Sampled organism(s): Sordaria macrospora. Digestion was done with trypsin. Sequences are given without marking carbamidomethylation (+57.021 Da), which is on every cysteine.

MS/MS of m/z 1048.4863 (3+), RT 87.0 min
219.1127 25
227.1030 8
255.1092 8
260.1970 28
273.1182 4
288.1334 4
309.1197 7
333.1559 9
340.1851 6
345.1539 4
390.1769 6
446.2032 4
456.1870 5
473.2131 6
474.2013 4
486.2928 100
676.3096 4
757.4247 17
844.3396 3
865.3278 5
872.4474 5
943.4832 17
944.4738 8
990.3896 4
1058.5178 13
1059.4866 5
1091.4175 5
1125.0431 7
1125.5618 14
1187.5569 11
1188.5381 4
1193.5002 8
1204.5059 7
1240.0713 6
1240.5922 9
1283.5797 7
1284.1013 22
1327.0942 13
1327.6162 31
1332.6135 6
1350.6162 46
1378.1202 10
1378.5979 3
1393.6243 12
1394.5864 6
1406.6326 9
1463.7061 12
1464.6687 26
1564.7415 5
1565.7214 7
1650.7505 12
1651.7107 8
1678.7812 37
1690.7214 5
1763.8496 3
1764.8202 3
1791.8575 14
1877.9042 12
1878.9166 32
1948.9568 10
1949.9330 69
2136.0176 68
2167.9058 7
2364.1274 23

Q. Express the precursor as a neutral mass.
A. The neutral mass is 3142.437 Da, from (m/z − 1.00728) × 3.

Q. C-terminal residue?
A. It is lysine (K).

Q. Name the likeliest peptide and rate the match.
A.
- FANGTSSDDLWASINTIYEDADRDPELK, 0.99

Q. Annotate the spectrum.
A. [(219.1127, "b(2)"), (227.1030, "int(PE)"), (255.1092, "int(NGT-H2O)"), (260.1970, "y(2)"), (273.1182, "int(NGT)"), (333.1559, "b(3)"), (340.1851, "int(PEL)"), (345.1539, "int(WAS)"), (390.1769, "b(4)"), (473.2131, "b(5)-H2O"), (474.2013, "b(5)-NH3"), (486.2928, "y(4)"), (757.4247, "y(6)"), (872.4474, "y(7)"), (943.4832, "y(8)"), (1058.5178, "y(9)"), (1125.0431, "y(19)(2+)"), (1187.5569, "y(10)"), (1240.0713, "y(21)(2+)"), (1283.5797, "y(22)(2+)"), (1327.0942, "y(23)(2+)"), (1332.6135, "y(11)-H2O"), (1350.6162, "y(11)"), (1378.1202, "b(25)(2+)"), (1463.7061, "y(12)"), (1564.7415, "y(13)"), (1678.7812, "y(14)"), (1791.8575, "y(15)"), (1878.9166, "y(16)"), (1949.9330, "y(17)"), (2136.0176, "y(18)"), (2364.1274, "y(20)")]

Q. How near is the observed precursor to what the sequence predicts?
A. Calc. m/z 1048.4862, error +0.1 ppm.

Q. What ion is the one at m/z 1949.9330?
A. m/z 1949.9330 is labelled y(17), which refers to the last 17 residues (ASINTIYEDADRDPELK), charge 1+.